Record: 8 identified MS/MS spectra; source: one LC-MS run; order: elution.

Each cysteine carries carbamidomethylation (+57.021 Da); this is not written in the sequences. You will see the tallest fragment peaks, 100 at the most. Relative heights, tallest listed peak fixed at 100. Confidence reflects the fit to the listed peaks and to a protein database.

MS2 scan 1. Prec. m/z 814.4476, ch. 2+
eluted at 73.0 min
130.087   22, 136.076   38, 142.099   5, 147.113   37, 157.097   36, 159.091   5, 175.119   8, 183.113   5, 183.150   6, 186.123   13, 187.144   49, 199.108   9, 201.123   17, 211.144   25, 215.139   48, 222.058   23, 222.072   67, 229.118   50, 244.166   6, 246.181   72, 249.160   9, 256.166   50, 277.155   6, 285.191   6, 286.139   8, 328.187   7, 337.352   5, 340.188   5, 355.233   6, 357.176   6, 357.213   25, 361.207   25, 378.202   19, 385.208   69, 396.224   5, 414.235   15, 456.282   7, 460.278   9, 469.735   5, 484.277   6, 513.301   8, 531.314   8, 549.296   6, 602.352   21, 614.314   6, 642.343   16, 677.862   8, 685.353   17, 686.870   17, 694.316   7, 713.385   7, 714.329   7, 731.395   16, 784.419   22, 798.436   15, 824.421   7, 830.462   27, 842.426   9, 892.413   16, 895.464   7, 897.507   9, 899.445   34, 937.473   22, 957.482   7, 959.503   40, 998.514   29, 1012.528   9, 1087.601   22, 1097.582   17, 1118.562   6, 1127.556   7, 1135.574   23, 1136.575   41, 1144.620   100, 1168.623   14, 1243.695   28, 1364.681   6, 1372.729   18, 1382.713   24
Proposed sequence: GVVEVGKEVEAAVDVK (99%)
Source protein: Alanine--tRNA ligase (KK1_034049, A0A151RPK7)
Stretches of unproven order: G1-V2
Ion assignments:
y1-NH3 130.087
y1 147.113
b2 157.097
internal GK 186.123
internal VE-CO 201.123
internal VE 229.118
y2 246.181
b3 256.166
internal VGK 285.191
internal EVG 286.139
internal VVE 328.187
internal AAVD 357.176
a4 357.213
y3 361.207
b4 385.208
internal EVGK 414.235
a5 456.282
y4 460.278
b5 484.277
y5-H2O 513.301
y5 531.314
b11(2+) 549.296
y6 602.352
y13-H2O(2+) 677.862
y13(2+) 686.870
y7-H2O 713.385
y7 731.395
b8 798.436
y8 830.462
b9 897.507
y9 959.503
y10 1087.601
b11 1097.582
y11 1144.620
b12 1168.623
y12 1243.695
y13 1372.729
b14 1382.713

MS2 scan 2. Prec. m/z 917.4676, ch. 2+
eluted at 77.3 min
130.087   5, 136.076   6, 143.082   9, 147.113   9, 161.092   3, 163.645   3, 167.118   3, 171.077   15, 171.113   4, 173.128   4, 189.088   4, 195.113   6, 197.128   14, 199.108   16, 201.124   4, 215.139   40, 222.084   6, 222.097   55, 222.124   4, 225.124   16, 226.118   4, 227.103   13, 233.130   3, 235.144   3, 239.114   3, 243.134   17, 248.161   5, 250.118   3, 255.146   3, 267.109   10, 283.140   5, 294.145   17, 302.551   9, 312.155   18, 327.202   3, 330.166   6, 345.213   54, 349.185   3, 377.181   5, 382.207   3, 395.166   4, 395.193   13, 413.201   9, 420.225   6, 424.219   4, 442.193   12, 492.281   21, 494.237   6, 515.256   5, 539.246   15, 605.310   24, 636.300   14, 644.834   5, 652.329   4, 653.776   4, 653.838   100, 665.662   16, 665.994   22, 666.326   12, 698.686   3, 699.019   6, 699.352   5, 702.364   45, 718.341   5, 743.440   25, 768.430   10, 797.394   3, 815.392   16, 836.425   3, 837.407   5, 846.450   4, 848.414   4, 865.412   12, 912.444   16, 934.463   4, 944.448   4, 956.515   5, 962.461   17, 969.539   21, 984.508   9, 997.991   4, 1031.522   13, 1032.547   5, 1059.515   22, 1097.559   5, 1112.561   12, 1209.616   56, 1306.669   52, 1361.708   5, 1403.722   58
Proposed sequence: ELSTPPPGATDLYFPTK (99%)
Source protein: ABC transporter G family member 36 (KK1_000322, A0A151SHB4)
Stretches of unproven order: E1-L2, G8-A9, T10-D11, L12-Y13
Ion assignments:
y1-NH3 130.087
immonium Y 136.076
y1 147.113
internal ST-CO 161.092
internal PP-CO 167.118
internal ST-H2O 171.077
internal TP-CO 171.113
internal LS-CO 173.128
internal ST 189.088
internal PP 195.113
internal TP 199.108
internal LS 201.124
a2 215.139
b2-H2O 225.124
internal PGA 226.118
b2 243.134
y2 248.161
b3-H2O 312.155
y3-H2O 327.202
b3 330.166
y3 345.213
internal PPPG 349.185
b4-H2O 413.201
internal PPPGA 420.225
internal PPGAT 424.219
internal PGATD 442.193
y4 492.281
internal DLYF 539.246
y11(2+) 605.310
y12-H2O(2+) 644.834
y12(2+) 653.838
y13(2+) 702.364
y6 768.430
y8 984.508
y10 1112.561
y11 1209.616
y12 1306.669
y13 1403.722

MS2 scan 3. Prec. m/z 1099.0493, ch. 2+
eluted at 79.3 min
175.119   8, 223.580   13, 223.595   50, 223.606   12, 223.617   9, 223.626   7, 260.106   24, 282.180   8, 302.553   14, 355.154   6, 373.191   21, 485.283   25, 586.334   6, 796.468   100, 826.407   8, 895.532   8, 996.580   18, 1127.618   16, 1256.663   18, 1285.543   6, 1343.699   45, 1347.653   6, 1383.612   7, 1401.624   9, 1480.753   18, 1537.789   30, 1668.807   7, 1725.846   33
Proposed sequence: VCLVGMGHSEMTVPLTPAAAR (99%)
Source protein: L-idonate 5-dehydrogenase (KK1_040057, A0A151R8H8)
Stretches of unproven order: V1-C2, P14-L15, P17-A20
Ion assignments:
y1 175.119
b2 260.106
b3 373.191
y5 485.283
y6 586.334
y8 796.468
y16-NH3(2+) 826.407
y9 895.532
y10 996.580
y11 1127.618
y12 1256.663
y13 1343.699
b13-H2O 1383.612
b13 1401.624
y14 1480.753
y15 1537.789
y16 1668.807
y17 1725.846

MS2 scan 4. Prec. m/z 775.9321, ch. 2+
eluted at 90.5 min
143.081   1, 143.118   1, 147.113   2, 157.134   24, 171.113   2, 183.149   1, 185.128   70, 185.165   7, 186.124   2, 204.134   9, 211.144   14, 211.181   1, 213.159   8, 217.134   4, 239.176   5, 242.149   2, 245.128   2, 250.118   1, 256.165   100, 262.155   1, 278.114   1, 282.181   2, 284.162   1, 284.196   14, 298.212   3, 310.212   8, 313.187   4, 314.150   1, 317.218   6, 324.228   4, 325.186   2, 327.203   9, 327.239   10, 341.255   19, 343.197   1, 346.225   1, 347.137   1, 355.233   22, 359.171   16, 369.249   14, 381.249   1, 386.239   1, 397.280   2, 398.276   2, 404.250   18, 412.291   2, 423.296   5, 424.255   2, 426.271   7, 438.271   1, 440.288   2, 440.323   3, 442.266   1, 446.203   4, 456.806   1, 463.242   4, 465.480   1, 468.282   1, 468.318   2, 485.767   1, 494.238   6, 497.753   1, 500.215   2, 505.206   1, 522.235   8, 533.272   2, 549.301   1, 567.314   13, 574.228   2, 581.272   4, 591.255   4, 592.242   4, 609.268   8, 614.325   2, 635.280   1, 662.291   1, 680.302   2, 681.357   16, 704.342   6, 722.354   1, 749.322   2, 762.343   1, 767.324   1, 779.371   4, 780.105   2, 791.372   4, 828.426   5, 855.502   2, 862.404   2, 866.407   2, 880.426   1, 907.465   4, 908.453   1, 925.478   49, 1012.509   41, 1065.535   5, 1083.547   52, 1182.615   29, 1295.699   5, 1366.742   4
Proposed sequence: IAALVASPFNYSLGK (99%)
Source protein: fructose-bisphosphatase (KK1_023618, A0A151T296)
Stretches of unproven order: I1-A2
Ion assignments:
internal AA 143.081
internal VA-CO 143.118
y1 147.113
a2 157.134
internal VA 171.113
b2 185.128
internal LV-CO 185.165
y2-H2O 186.124
y2 204.134
internal LV 213.159
internal PF-CO 217.134
internal PF 245.128
internal NY-CO 250.118
b3 256.165
internal NY 278.114
internal ALV 284.196
y3 317.218
a4 341.255
internal AALV 355.233
internal PFN 359.171
b4 369.249
y4-H2O 386.239
y4 404.250
a5 440.323
internal SPFN 446.203
y8(2+) 463.242
b5 468.318
y9-H2O(2+) 497.753
internal PFNY 522.235
y10-H2O(2+) 533.272
y5-H2O 549.301
y5 567.314
internal PFNYS 609.268
y6 681.357
internal PFNYSL 722.354
y7 828.426
y8-H2O 907.465
y8-NH3 908.453
y8 925.478
y9 1012.509
y10-H2O 1065.535
y10 1083.547
y11 1182.615
y12 1295.699
y13 1366.742

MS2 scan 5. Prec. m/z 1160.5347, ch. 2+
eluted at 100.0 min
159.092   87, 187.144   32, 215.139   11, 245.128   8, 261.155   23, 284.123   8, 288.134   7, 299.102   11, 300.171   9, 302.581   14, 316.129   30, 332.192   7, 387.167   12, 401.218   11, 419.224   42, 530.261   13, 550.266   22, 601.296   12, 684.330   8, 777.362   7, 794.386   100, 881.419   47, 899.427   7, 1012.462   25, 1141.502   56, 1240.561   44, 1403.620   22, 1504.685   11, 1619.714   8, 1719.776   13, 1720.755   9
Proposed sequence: TLWEATNTYVEMSPFMSANK (99%)
Source protein: Probable glutamyl endopeptidase, chloroplastic (KK1_030772, A0A151RYR0)
Stretches of unproven order: T1-L2, T6-N7, P14-F15, N19-K20
Ion assignments:
immonium W 159.092
a2 187.144
b2 215.139
internal PF 245.128
y2 261.155
internal WE-CO 288.134
internal LW 300.171
internal WE 316.129
y3 332.192
internal WEA 387.167
b3 401.218
y4 419.224
b4 530.261
y5 550.266
b5 601.296
b6-H2O 684.330
y7-NH3 777.362
y7 794.386
y8 881.419
b8-H2O 899.427
y9 1012.462
y10 1141.502
y11 1240.561
y12 1403.620
y13 1504.685
y15 1719.776

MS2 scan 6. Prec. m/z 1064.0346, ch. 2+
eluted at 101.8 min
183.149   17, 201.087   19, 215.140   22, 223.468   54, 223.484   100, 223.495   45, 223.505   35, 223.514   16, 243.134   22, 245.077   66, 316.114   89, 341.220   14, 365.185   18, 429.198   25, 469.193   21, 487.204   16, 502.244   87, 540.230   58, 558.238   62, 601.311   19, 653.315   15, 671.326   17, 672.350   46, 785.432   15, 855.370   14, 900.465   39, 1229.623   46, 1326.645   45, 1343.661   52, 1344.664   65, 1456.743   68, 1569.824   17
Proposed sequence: EIDEALLNSEIDIAVHSMK (99%)
Source protein: Porphobilinogen deaminase, chloroplastic (KK1_025388, A0A151SCZ0)
Stretches of unproven order: E1-I2, D3-E4, S9-I11, S17-K19
Ion assignments:
internal EA 201.087
a2 215.140
b2 243.134
internal DE 245.077
internal DEA 316.114
internal LLN 341.220
y3 365.185
internal IDEA 429.198
b4-H2O 469.193
b4 487.204
y4 502.244
b5-H2O 540.230
b5 558.238
y5 601.311
b6-H2O 653.315
b6 671.326
y6 672.350
y7 785.432
y8 900.465
y11 1229.623
y12-NH3 1326.645
y12 1343.661
y12+i 1344.664
y13 1456.743
y14 1569.824

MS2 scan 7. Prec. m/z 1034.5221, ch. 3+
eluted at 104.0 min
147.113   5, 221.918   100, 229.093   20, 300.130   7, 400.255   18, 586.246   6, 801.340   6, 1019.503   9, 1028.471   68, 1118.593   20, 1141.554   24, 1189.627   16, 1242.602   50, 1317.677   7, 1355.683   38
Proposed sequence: KLEFLMADAVAQGADSVITIGGIQSNHCR (90%)
Source protein: 1-aminocyclopropane-1-carboxylate deaminase (KK1_023760, A0A151TK55)
Stretches of unproven order: K1-V10, G13-V17, G21-I23, Q24-S25, N26-R29
Ion assignments:
y4 586.246
y6 801.340
y9 1028.471
b10 1118.593
y10 1141.554
b11 1189.627
y11 1242.602
b12 1317.677
y12 1355.683

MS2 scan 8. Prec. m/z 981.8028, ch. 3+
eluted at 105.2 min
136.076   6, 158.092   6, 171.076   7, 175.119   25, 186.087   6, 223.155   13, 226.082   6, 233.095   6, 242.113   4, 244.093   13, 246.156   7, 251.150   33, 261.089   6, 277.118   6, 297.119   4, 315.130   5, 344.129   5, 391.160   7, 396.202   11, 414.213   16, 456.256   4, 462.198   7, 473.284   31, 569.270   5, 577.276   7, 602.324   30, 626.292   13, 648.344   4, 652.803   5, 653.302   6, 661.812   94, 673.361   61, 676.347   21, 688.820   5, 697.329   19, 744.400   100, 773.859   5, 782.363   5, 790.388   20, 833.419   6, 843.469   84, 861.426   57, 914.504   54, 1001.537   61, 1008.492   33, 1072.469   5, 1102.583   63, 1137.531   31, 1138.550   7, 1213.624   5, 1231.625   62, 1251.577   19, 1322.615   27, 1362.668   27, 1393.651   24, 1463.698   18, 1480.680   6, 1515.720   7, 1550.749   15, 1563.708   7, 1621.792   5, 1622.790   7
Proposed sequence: HLYYVNAFENAASTMETSAVAAENIAR (99%)
Source protein: Prenylcysteine oxidase (KK1_030922, A0A151RY30)
Stretches of unproven order: H1-L2, N24-I25
Ion assignments:
immonium Y 136.076
y1-NH3 158.092
y1 175.119
internal NA 186.087
a2 223.155
internal EN-H2O 226.082
internal TM 233.095
internal EN 244.093
y2 246.156
b2 251.150
internal ME 261.089
internal FE 277.118
internal ENA-H2O 297.119
internal ENA 315.130
internal FEN 391.160
b3-H2O 396.202
b3 414.213
y4-NH3 456.256
internal NAFE 462.198
y4 473.284
b9(2+) 569.270
b4 577.276
y5 602.324
b10(2+) 626.292
b11-H2O(2+) 652.803
b11-NH3(2+) 653.302
b11(2+) 661.812
y6 673.361
b5 676.347
b12-NH3(2+) 688.820
b12(2+) 697.329
y7 744.400
b14-H2O(2+) 782.363
b6 790.388
y8 843.469
b7 861.426
y9 914.504
y10 1001.537
b8 1008.492
y11 1102.583
b9 1137.531
y12-H2O 1213.624
y12 1231.625
b10 1251.577
b11 1322.615
y13 1362.668
b12 1393.651
b13 1480.680
y15 1550.749
b14-H2O 1563.708
y16 1621.792
y16+i 1622.790

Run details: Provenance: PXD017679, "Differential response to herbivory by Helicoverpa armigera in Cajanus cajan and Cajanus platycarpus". Sampled organism(s): Cajanus cajan. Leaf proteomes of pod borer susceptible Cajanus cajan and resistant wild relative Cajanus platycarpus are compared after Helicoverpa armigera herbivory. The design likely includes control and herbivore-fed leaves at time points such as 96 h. The sample: material: leaf. Protein digestion was performed with trypsin. The measurements were made on Q Exactive HF.